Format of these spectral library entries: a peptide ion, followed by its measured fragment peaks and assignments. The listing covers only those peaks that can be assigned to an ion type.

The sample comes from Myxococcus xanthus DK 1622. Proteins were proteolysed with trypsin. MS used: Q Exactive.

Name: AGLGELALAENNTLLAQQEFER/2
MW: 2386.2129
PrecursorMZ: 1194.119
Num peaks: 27
175.119 27 y(1)
300.154 25 internal-LGE
428.216 25 b(5)
451.230 21 y(3)
513.304 15 a(6)
523.289 19 b(6)-H2O
541.299 20 b(6)
580.272 18 y(4)
584.340 22 a(7)
594.325 30 b(7)-H2O
612.337 47 b(7)
708.329 25 y(5)
725.417 21 b(8)
796.452 13 b(9)
836.388 36 y(6)
907.424 84 y(7)
1020.506 44 y(8)
1133.596 27 y(9)
1234.644 24 y(10)
1348.676 18 y(11)
1462.737 40 y(12)
1574.746 15 y(13)-NH3
1591.772 75 y(13)
1645.787 16 y(14)-NH3
1662.811 100 y(14)
1775.895 59 y(15)
1846.924 37 y(16)
Match probability: 99%

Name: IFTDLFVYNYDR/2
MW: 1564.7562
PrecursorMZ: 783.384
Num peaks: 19
120.081 100 immonium F
136.076 38 immonium Y
175.119 71 y(1)
217.082 16 internal-TD
233.165 88 a(2)
249.123 14 internal-FT
261.160 43 b(2)
346.140 12 internal-FTD-H2O
362.208 6 b(3)
364.151 21 internal-FTD
477.237 28 b(4)
567.255 11 y(4)
730.315 64 y(5)
829.384 54 y(6)
976.452 81 y(7)
1089.540 38 y(8)
1204.571 30 y(9)
1305.612 64 y(10)
1452.683 11 y(11)
Match probability: 99%

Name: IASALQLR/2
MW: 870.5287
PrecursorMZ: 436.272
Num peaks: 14
86.097 100 immonium L/I
131.081 3 internal-AS-CO
157.134 29 a(2)
159.076 3 internal-AS
175.119 11 y(1)
185.128 18 b(2)
254.151 3 b(3)-H2O
288.202 3 y(2)
416.261 4 y(3)
529.344 5 y(4)
600.384 5 y(5)
687.415 35 y(6)
740.438 2 y(7)-H2O
758.451 18 y(7)
Match probability: 99%